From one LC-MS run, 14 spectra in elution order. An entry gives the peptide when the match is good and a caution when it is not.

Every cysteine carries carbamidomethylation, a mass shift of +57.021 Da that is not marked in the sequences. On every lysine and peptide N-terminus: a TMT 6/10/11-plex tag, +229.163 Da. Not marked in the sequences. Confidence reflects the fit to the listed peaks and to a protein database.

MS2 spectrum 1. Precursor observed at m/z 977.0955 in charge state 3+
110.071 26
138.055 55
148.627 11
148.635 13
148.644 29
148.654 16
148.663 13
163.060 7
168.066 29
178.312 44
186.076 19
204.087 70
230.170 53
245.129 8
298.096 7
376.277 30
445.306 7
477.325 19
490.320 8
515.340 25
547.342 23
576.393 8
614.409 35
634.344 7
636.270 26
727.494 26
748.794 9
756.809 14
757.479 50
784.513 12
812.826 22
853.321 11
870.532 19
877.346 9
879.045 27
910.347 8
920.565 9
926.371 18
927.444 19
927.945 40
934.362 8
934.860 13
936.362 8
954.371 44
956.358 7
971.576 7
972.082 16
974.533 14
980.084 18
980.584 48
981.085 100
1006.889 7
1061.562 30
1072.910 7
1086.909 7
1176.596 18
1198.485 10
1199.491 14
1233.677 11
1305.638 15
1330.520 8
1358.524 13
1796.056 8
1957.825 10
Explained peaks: {"y1 +K": 376.277, "y2 +N": 490.320, "y3 +G": 547.342, "y5 +PL": 757.479, "y7 +GC": 974.533, "y8 +S": 1061.562, "y9 +N(+0.98)": 1176.596, "y10 +E": 1305.638, "b3 +CMD": 636.270, "b5 +CG": 853.321, "b6 +T": 954.371, "b8 +PF": 1198.485, "b9 +C": 1358.524, "b13++": 934.362, "b6-H2O": 936.362, "a6": 926.371, "a9": 1330.520, "immonium H": 110.071, "whole tag": 230.170, "b13++ iso1": 934.860, "b8 iso1": 1199.491}
Best hit: CMDCGTPFCHQEN(+0.98)SGCPLGNK as its M+1 isotope - highly likely, 90%
PTMs: deamidation on N13; Bonds covered: 13 of 20; Measured neutral mass: 2928.265 Da (M+1 peak)

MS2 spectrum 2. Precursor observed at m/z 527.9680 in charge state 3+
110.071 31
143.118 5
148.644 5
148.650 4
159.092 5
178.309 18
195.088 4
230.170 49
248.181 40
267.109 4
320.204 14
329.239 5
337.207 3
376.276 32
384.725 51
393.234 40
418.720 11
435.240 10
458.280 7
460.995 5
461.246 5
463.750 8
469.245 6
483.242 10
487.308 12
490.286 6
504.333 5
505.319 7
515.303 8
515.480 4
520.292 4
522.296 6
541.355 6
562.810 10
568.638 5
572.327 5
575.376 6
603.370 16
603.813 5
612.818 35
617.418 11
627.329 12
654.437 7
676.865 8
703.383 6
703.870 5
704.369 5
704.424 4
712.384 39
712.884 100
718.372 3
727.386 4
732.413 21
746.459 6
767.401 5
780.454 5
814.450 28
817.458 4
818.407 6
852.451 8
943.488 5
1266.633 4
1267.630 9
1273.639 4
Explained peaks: {"y1 +K": 376.276, "y2 +Q": 504.333, "y3 +L": 617.418, "y4++ +E(+21.98)": 384.725, "y7++ +QLD": 562.810, "y8++ +E": 627.329, "b1 +V": 329.239, "b2 +E": 458.280, "b5 +QLD": 814.450, "y2-NH3": 487.308, "precursor-NH3+++": 522.296, "whole tag": 230.170}
Best hit: VEQLDELQK with a sodium ion in place of a proton (+21.982 Da); the site is not settled - highly likely, 90%
Measured neutral mass: 1580.882 Da

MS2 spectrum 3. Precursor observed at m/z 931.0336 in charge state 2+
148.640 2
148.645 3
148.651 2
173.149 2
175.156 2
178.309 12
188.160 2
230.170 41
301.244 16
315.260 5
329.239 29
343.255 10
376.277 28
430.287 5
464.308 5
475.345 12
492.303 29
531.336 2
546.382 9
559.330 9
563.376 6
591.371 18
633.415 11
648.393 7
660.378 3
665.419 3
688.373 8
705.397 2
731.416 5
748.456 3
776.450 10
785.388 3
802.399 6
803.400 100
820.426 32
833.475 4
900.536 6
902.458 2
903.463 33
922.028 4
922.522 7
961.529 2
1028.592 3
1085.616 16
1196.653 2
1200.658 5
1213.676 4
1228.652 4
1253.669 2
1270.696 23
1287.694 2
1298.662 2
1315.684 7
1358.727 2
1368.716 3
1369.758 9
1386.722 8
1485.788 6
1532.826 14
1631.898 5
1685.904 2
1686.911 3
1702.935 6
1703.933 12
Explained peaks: {"y1 +K": 376.277, "y2 +V": 475.345, "y3 +A": 546.382, "y4 +S": 633.415, "y7 +D(-18.01)GI": 900.536, "y8 +Q": 1028.592, "y9 +G": 1085.616, "y10 +Q": 1213.676, "y11 +G": 1270.696, "y12 +V": 1369.758, "y13 +Y": 1532.826, "b1 +V": 329.239, "b2 +Y": 492.303, "b3 +V": 591.371, "b4 +G": 648.393, "b5 +Q": 776.450, "b6 +G": 833.475, "b7 +Q": 961.529, "b10 +D(-18.01)GI": 1228.652, "b11 +S": 1315.684, "b12 +A": 1386.722, "b13 +V": 1485.788, "y10-NH3": 1196.653, "y11-NH3": 1253.669, "b11-NH3": 1298.662, "b12-H2O": 1368.716, "a1": 301.244, "a2": 464.308, "a3": 563.376, "a5": 748.456, "a10": 1200.658, "a11": 1287.694, "a12": 1358.727, "precursor-H2O++": 922.028, "precursor-NH3++": 922.522, "whole tag": 230.170}
Best hit: VYVGQGQD(-18.01)GISAVK - highly likely, 85%
PTMs: dehydration on D8; Bonds covered: 11 of 13; Measured neutral mass: 1860.053 Da

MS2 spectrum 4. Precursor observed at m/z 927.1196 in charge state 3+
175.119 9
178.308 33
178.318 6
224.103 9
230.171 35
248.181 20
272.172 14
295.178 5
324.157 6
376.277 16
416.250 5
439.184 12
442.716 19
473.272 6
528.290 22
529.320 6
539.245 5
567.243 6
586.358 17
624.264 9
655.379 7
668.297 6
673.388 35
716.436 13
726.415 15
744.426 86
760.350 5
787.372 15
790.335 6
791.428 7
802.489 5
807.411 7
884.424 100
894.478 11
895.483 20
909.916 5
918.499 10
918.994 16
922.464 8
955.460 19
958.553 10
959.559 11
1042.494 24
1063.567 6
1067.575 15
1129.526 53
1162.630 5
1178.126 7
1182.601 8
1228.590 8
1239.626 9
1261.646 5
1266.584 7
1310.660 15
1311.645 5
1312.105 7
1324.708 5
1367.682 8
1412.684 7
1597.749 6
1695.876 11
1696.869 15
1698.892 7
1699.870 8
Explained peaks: {"y1 +R": 175.119, "y2 +P": 272.172, "y4 +QQ": 528.290, "y7 +GSD": 787.372, "y8 +P": 884.424, "y8++": 442.716, "y9 +A": 955.460, "y10 +S": 1042.494, "y11 +S": 1129.526, "y12 +V": 1228.590, "y14 +PS": 1412.684, "y17 +GAG": 1597.749, "b1 +W": 416.250, "b2 +G": 473.272, "b3 +I": 586.358, "b4 +S": 673.388, "b5 +A": 744.426, "b8 +PPE": 1067.575, "b9 +N(+0.98)": 1182.601, "b10 +G": 1239.626, "b11 +A": 1310.660, "b12 +G": 1367.682, "b4-H2O": 655.379, "b5-H2O": 726.415, "a5": 716.436, "int(PPE)": 324.157, "int(PPEN(+0.98))": 439.184, "int(PPEN(+0.98)GA)": 567.243, "whole tag": 230.171}
Best hit: WGISAPPEN(+0.98)GAGPSVSSAPGSDQQPR - almost certain, 99%
PTMs: deamidation on N9; Bonds covered: 19 of 25; Measured neutral mass: 2778.337 Da

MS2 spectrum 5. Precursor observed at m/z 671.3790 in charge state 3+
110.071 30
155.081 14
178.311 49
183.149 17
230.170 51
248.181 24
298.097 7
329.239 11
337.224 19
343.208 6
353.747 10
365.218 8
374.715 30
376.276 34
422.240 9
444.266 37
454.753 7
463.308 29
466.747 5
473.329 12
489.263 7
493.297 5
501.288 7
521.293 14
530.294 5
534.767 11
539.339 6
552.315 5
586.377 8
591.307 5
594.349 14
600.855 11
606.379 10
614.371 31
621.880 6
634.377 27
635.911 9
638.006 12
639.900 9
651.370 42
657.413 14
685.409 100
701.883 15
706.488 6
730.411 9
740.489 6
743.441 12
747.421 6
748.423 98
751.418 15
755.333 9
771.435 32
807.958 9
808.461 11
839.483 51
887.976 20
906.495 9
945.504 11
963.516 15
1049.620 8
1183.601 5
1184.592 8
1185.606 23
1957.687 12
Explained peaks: {"y1 +K": 376.276, "y2 +S": 463.308, "y3 +M": 594.349, "y4 +G": 651.370, "y5 +P": 748.423, "y5++": 374.715, "y7 +GT": 906.495, "y8 +G": 963.516, "b1 +V": 329.239, "b2 +N(+0.98)": 444.266, "b3 +G": 501.288, "b4 +I": 614.371, "b5 +A": 685.409, "b7 +PG": 839.483, "b9 +PI": 1049.620, "y5-H2O": 730.411, "y8-H2O": 945.504, "y9-NH3++": 530.294, "y14-H2O++": 747.421, "a4": 586.377, "a5": 657.413, "int(PG)": 155.081, "int(PGPI)": 365.218, "int(PGPIG)": 422.240, "whole tag": 230.170}
Best hit: VN(+0.98)GIAPGPIGGTPGMSK - almost certain, 99%
PTMs: deamidation on N2; Bonds covered: 13 of 16; Measured neutral mass: 2011.115 Da

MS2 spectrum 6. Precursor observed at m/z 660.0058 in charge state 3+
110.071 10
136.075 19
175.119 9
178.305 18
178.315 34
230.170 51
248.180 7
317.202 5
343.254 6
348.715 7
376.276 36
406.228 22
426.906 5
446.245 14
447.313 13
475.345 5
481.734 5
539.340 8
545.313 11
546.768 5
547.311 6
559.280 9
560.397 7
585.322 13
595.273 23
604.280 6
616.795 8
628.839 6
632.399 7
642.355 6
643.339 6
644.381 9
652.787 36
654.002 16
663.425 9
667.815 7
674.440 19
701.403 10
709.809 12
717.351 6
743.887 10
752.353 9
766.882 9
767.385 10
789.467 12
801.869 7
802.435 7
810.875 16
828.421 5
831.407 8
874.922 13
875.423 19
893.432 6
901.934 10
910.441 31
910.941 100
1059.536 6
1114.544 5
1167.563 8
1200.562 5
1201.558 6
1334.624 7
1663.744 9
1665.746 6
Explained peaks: {"y1 +K": 376.276, "y2 +A": 447.313, "y3 +L": 560.397, "y4 +N": 674.440, "y5 +D": 789.467, "y8 +MGD(+21.98)": 1114.544, "y10 +GY": 1334.624, "y10++": 667.815, "y11++ +V": 717.351, "y12++ +V": 766.882, "y13++ +E": 831.407, "b1 +S": 317.202, "b2 +E": 446.245, "b3 +V": 545.313, "b4 +V": 644.381, "b5 +G": 701.403, "precursor-H2O+++": 654.002, "immonium Y": 136.075, "whole tag": 230.170, "y12++ iso1": 767.385}
Best hit: SEVVGYMGDDNLAK and a sodium ion in place of a proton (+21.982 Da), position not fixed by the fragments - highly likely, 90%
Measured neutral mass: 1976.996 Da

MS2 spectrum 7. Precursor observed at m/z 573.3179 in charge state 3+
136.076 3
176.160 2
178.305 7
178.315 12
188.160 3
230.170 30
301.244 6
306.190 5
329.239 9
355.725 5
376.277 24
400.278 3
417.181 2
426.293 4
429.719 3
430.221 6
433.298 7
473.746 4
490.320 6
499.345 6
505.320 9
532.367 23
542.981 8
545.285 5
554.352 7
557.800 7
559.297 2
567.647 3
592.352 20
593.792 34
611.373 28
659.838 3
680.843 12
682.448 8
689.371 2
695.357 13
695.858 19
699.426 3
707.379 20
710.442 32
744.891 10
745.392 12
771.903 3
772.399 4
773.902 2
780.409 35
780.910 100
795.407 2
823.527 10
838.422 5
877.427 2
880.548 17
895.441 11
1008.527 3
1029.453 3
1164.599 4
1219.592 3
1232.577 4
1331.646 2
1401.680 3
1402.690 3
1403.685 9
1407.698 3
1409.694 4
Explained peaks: {"y1 +K": 376.277, "y2 +G": 433.298, "y3 +V": 532.367, "y7++": 473.746, "y9 +IC": 1219.592, "y10++ +V": 659.838, "y11++ +A": 695.357, "b1 +V": 329.239, "b2 +A": 400.278, "b3 +V": 499.345, "a1": 301.244, "precursor-NH3+++": 567.647, "immonium Y": 136.076, "whole tag": 230.170, "y11++ iso1": 695.858}
Best hit: VAVICGYGDVGK with a sodium ion in place of a proton (+21.982 Da); the site is not settled - highly likely, 90%
Measured neutral mass: 1716.932 Da

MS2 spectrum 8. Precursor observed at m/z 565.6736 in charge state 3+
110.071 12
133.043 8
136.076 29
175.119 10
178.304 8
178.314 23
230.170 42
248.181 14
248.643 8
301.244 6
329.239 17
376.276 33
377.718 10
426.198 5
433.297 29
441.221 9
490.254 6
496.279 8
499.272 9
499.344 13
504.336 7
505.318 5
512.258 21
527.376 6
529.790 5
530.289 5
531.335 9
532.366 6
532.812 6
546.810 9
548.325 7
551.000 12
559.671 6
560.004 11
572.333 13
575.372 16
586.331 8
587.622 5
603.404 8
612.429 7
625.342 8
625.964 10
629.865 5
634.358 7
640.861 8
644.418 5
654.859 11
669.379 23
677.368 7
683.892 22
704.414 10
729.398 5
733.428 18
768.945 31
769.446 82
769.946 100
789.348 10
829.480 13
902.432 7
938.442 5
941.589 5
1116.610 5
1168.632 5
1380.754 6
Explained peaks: {"y1 +K": 376.276, "y2 +Q": 504.336, "y3 +V": 603.404, "y4++ +E(+21.98)": 377.718, "y8": 1168.632, "y9++ +V": 634.358, "y10++ +V": 683.892, "b1 +V": 329.239, "b3 +VV": 527.376, "b7": 941.589, "a1": 301.244, "precursor-H2O+++": 559.671, "precursor-NH3+++": 560.004, "whole tag": 230.170}
Best hit: VVVLTAEEVQK plus a sodium ion in place of a proton (+21.982 Da), site not determined - highly likely, 90%
Measured neutral mass: 1693.999 Da

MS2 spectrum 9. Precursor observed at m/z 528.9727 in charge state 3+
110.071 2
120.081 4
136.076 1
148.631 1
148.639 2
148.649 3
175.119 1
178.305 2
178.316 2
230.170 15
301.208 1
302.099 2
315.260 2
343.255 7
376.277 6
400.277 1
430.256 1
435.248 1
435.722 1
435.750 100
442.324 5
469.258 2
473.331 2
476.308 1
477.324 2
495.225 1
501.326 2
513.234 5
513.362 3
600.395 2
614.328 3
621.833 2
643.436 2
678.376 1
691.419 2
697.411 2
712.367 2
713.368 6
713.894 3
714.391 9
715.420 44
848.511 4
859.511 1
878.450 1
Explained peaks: {"y1 +K": 376.277, "y5++": 435.750, "y9++": 621.833, "b1 +L": 343.255, "b2 +V": 442.324, "b3 +A": 513.362, "b4 +S": 600.395, "b5 +D": 715.420, "b5-H2O": 697.411, "a1": 315.260, "int(PVFE(+21.98))": 495.225, "immonium F": 120.081, "whole tag": 230.170}
Best hit: LVASDPVFEK + a sodium ion in place of a proton (+21.982 Da) (site open) - highly likely, 90%
Measured neutral mass: 1583.896 Da

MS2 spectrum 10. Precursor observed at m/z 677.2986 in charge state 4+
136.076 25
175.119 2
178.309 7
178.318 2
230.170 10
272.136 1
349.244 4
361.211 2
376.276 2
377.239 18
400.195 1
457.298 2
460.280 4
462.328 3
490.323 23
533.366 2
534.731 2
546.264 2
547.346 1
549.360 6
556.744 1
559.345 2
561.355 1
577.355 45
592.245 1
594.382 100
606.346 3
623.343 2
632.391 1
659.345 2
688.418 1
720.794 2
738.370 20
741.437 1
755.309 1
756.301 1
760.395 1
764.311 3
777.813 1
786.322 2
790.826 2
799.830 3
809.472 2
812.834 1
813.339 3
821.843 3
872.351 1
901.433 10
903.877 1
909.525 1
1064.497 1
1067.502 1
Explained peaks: {"y1 +R": 175.119, "y4 +QEN": 546.264, "y5 +L": 659.345, "y6 +T": 760.395, "y13++": 786.322, "y14++ +A": 821.843, "b1 +M": 361.211, "b2 +V": 460.280, "b3 +Y": 623.343, "b4 +D": 738.370, "b5 +Y": 901.433, "b6 +Y": 1064.497, "y2-NH3": 272.136, "y3-H2O": 400.195, "y13-NH3++": 777.813, "y14-H2O++": 812.834, "immonium Y": 136.076, "whole tag": 230.170}
Best hit: MVYDYYASGAEDQWTLQENR plus a calcium ion in place of two protons (+37.947 Da), site not determined - highly likely, 90%
Measured neutral mass: 2705.165 Da

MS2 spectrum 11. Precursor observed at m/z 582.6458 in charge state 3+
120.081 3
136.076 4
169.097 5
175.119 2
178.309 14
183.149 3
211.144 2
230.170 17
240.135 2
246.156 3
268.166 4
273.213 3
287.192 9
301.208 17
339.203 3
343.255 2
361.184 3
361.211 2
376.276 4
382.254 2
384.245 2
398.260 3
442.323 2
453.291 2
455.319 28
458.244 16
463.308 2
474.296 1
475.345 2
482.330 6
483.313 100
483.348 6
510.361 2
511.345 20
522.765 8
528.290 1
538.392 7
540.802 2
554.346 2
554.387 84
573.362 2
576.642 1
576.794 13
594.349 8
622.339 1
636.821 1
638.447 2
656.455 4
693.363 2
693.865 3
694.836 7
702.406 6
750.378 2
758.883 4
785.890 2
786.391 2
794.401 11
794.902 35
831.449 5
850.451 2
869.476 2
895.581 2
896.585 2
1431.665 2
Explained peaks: {"y1 +K": 376.276, "y2 +S": 463.308, "y3 +M": 594.349, "y6++ +LAD(+21.98)": 458.244, "y7++ +E": 522.765, "y9++ +VE": 636.821, "y10++ +L": 693.363, "b1 +M": 361.211, "b2 +L": 474.296, "b3 +V": 573.362, "b4 +E": 702.406, "b5 +E": 831.449, "precursor-H2O+++": 576.642, "whole tag": 230.170, "y10++ iso1": 693.865}
Best hit: MLVEELADMSK with a sodium ion in place of a proton (+21.982 Da) (unlocalised) - about even, 40%
Measured neutral mass: 1744.916 Da

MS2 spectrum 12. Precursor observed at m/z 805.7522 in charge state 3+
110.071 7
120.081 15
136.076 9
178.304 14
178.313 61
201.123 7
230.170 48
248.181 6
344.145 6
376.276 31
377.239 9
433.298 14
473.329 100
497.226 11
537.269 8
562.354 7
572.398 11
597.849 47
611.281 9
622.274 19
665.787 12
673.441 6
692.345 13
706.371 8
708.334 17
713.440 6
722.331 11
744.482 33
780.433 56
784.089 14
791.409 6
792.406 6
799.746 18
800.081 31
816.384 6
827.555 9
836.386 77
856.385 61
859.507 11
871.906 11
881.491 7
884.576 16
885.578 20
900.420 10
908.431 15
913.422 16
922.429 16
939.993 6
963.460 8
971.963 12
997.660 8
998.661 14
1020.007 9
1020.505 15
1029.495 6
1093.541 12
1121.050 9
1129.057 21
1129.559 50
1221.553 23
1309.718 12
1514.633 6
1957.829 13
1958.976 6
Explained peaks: nothing assigned
Best hit: no reliable match
Measured neutral mass: 2414.235 Da

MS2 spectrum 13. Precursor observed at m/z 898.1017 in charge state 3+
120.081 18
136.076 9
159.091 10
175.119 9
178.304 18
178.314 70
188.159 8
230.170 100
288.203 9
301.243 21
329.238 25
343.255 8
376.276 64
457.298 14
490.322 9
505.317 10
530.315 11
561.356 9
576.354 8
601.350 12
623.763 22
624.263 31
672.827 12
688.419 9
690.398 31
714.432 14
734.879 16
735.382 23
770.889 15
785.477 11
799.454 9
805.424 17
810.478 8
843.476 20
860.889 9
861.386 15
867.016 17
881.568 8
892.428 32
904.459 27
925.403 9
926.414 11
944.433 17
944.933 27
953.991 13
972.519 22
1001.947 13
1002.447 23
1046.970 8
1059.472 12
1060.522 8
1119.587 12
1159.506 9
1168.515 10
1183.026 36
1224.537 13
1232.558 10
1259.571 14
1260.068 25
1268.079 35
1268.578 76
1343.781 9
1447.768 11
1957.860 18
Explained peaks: {"y1 +K": 376.276, "y2 +E": 505.317, "y3 +A": 576.354, "y4 +N": 690.398, "y5 +D": 805.424, "y9": 1224.537, "y13++": 860.889, "y14++ +E": 925.403, "b1 +V": 329.238, "b3 +SN": 530.315, "b4 +A": 601.350, "b5 +L": 714.432, "b6 +E": 843.476, "b7 +E": 972.519, "b8 +F": 1119.587, "a1": 301.243, "precursor-NH3+++": 892.428, "immonium F": 120.081, "whole tag": 230.170, "y13++ iso1": 861.386}
Best hit: VSNALEEFLVDCSGDDNAEK with a sodium ion in place of a proton (+21.982 Da) (unlocalised) - highly likely, 90%
Measured neutral mass: 2691.283 Da

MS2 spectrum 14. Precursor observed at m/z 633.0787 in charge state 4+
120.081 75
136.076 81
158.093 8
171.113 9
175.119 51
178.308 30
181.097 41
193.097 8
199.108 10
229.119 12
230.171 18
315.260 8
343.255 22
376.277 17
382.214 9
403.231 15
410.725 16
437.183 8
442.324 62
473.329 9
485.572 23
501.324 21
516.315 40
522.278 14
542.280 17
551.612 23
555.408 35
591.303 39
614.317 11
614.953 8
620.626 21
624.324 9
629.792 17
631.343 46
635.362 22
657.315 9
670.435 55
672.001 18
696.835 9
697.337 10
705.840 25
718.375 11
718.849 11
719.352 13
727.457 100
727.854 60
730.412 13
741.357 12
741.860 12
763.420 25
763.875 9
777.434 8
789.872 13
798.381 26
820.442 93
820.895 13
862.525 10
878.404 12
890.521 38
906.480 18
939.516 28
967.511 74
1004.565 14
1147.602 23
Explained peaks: nothing assigned
Best hit: unidentified
Measured neutral mass: 2528.286 Da

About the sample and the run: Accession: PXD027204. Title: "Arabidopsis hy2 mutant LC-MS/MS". Organism(s): Arabidopsis thaliana. The study asks how the phytochromobilin synthase gene HY2 takes part in the salt stress response of Arabidopsis. Seedlings of wild type (Col-4) and the hy2 mutant were treated with 200 mM NaCl or water (mock) for 5 h. Proteins were compared by TMT6-labelled quantitative proteomics with peptide pre-fractionation. Digestion of the proteins employed trypsin. Spectra were recorded on Orbitrap Fusion Lumos using HCD fragmentation.